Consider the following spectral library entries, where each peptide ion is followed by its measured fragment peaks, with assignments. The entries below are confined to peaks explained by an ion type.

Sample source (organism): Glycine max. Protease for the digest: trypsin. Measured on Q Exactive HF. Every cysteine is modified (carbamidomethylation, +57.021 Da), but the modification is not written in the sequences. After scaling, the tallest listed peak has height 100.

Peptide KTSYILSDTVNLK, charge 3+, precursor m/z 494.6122
129.102 [68%] y1-H2O
130.086 [28%] y1-NH3
136.076 [100%] imm. Y
147.113 [55%] y1
159.092 [38%] b3++
173.128 [21%] internal LS-CO
183.113 [9%] internal LS-H2O
199.180 [51%] internal IL-CO
201.124 [22%] internal LS
203.066 [13%] internal SD
214.118 [15%] internal VN
223.108 [9%] internal SY-CO
227.176 [20%] internal IL
230.149 [14%] b2
251.102 [12%] internal SY
260.196 [33%] y2
286.103 [13%] internal SDT-H2O
304.114 [11%] internal SDT
315.166 [17%] internal TVN
334.139 [18%] internal TSY-H2O
352.147 [14%] internal TSY
357.214 [15%] y3-NH3
364.186 [9%] internal SYI
374.240 [37%] y3
462.233 [10%] b4-H2O
463.217 [12%] b4-NH3
465.231 [9%] internal TSYI
473.308 [21%] y4
480.245 [48%] b4
565.336 [29%] a5
574.356 [42%] y5
593.328 [70%] b5
689.377 [36%] y6
758.399 [11%] y7-H2O
776.412 [60%] y7
889.487 [10%] y8
Estimated probability: 99%

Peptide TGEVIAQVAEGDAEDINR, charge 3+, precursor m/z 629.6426
143.117 [14%] internal VA-CO
159.076 [53%] b2
171.112 [17%] internal VA
173.092 [22%] internal AE-CO
175.119 [32%] y1
185.165 [22%] internal VI-CO
200.103 [32%] internal AQ
201.087 [33%] internal AE
201.123 [19%] internal EV-CO
213.160 [19%] internal VI
229.118 [21%] internal EV
272.135 [13%] y2-NH3
288.117 [62%] b3
289.162 [25%] y2
299.171 [16%] internal AQV
313.186 [16%] internal IAQ
316.113 [12%] internal DAE
357.176 [13%] internal VAEG
387.187 [63%] b4
402.246 [72%] y3
500.270 [38%] b5
517.271 [69%] y4
553.297 [13%] b6-H2O
571.307 [25%] b6
646.313 [66%] y5
681.355 [18%] b7-H2O
682.345 [12%] b7-NH3
699.365 [34%] b7
717.351 [86%] y6
798.434 [14%] b8
832.371 [20%] y7
889.398 [100%] y8
1000.424 [18%] y9-H2O
1018.442 [65%] y9
1089.478 [53%] y10
Estimated probability: 99%